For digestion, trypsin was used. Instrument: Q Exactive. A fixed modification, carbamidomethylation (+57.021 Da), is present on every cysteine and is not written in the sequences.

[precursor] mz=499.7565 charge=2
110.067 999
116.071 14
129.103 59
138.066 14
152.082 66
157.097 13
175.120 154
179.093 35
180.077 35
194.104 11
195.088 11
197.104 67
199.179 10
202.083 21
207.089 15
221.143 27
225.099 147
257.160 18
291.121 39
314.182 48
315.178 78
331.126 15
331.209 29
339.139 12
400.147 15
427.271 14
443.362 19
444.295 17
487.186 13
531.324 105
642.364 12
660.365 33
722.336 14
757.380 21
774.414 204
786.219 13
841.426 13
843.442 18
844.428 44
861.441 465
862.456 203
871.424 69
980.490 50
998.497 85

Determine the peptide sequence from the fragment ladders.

A precursor at m/z 499.7565 with charge 2+ means a neutral mass of 997.498 Da.

y series, reading in from the C-terminus, initial value water plus a proton (19.018):
y1 175.120: +156.102 = R
y 331.209: +156.089 = possibly R, or G + V (order not shown)
y 444.295: +113.086 = L/I
y 531.324: +87.029 = S
y 660.365: +129.041 = E
y 774.414: +114.049 = N
y 861.441: +87.027 = S
The gap from the last y ion to the whole peptide (MH+) is 137.06, which corresponds to H

b ladder, read from the N-terminal end, beginning with a proton (1.007):
b2 225.099: +224.092 = possibly H + S (order not shown)
b3 339.139: +114.040 = N

These steps get as far as HSNESL<156.089>R, leaving the gaps open. L = Leu or Ile.

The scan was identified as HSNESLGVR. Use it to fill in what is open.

- GV: calculated 156.090, observed 156.089
The peptide's calculated mass is 997.494 Da.

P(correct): 0.99
Ion assignments:
129.10: int GV-CO
157.10: int GV
175.12: y1
197.10: a2
202.08: int SN
207.09: b2-H2O
225.10: b2
257.16: y2-NH3
314.18: y3-NH3
331.13: int SNE
331.21: y3
339.14: b3
427.27: y4-NH3
444.30: y4
531.32: y5
642.36: y6-H2O
660.37: y6
757.38: y7-NH3
774.41: y7
843.44: y8-H2O
844.43: y8-NH3
861.44: y8
998.50: prec